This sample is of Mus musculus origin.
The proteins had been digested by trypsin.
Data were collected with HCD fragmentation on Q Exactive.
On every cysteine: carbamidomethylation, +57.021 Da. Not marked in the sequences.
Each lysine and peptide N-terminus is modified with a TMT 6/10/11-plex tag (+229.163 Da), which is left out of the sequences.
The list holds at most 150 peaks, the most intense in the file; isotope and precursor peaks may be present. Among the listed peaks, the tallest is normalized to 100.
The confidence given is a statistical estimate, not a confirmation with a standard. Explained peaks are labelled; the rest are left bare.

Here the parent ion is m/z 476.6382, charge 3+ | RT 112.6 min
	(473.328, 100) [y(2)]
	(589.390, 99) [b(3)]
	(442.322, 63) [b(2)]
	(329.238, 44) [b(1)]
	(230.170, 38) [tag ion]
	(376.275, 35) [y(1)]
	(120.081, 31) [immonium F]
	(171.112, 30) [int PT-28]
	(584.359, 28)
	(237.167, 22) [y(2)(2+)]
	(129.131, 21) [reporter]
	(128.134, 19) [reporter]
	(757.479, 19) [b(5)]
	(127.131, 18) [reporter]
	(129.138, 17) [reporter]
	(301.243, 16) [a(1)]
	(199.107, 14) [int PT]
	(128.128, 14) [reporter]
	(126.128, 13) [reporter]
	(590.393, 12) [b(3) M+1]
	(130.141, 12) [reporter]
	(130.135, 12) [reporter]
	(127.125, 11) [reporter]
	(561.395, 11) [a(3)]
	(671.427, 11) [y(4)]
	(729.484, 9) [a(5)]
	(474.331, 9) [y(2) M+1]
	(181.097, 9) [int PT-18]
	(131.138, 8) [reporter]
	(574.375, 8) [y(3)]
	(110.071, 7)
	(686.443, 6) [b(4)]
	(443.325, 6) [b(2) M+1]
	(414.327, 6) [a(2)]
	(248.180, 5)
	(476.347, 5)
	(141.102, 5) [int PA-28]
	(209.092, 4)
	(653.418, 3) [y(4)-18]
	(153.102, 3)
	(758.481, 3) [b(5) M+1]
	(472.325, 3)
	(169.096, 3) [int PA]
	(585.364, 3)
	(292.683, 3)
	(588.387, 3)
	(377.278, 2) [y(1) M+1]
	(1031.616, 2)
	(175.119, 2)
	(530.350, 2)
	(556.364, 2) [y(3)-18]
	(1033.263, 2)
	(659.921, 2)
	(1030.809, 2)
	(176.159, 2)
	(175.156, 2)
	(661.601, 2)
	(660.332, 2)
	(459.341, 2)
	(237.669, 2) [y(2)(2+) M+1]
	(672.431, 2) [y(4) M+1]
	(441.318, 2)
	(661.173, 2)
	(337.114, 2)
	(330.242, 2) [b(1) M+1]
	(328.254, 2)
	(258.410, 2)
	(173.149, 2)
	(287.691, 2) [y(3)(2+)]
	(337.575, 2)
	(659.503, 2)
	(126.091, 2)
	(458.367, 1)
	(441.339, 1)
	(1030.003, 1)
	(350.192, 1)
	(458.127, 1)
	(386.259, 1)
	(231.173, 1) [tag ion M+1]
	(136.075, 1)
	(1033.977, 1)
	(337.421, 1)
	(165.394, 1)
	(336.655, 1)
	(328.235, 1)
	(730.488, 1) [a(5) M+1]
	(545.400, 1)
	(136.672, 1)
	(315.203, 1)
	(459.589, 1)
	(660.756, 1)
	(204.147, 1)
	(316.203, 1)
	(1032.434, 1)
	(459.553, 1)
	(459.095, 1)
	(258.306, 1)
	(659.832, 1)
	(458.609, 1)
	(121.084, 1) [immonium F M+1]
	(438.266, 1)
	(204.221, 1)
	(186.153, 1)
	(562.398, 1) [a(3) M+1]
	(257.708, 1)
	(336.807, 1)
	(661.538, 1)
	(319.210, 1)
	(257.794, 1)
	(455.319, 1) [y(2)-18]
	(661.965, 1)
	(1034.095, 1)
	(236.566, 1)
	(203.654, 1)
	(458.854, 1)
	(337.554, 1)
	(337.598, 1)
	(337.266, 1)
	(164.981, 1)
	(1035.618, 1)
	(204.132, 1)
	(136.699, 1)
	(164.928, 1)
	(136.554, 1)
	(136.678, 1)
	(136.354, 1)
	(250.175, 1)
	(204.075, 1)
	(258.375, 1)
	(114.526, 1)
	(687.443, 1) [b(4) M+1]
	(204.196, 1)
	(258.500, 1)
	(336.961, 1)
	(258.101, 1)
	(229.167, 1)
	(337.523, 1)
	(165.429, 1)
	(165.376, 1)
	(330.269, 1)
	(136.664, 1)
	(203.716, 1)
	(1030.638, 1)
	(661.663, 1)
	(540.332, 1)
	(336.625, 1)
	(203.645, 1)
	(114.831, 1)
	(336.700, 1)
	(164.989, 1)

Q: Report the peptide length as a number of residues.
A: It contains 9 residues.

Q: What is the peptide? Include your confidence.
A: VIFPAPTPK 0.99

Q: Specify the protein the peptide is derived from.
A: NAD(P) transhydrogenase, mitochondrial (Nnt, Q61941), residues 434 to 442.